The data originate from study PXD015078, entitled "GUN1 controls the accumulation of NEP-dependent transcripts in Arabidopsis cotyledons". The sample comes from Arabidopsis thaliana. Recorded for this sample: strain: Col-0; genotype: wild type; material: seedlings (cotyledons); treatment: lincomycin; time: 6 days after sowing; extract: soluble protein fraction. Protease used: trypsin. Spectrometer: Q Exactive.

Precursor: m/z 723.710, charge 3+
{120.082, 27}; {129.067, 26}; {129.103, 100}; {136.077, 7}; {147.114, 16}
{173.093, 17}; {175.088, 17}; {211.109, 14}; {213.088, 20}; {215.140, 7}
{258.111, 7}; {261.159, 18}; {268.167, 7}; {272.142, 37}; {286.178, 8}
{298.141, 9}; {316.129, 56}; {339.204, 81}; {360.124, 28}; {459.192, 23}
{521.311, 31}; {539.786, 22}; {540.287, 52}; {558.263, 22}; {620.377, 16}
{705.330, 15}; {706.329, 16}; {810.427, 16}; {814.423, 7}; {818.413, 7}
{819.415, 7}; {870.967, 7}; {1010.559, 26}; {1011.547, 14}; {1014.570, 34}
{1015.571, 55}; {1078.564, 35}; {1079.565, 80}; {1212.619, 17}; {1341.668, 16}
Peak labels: 120.082 [imm. F]; 129.067 [b2]; 129.103 [y1-18]; 147.114 [y1]; 258.111 [b3]; 810.427 [y6]; 1010.559 [y8]; 1212.619 [y10]; 1341.668 [y11]
Top hit: GAETALTALEMASLFEHHLK
Reliability: highly likely
Alternatives: none close
Calculated monoisotopic mass: 2168.0936 Da
Bond coverage: 7 of 19
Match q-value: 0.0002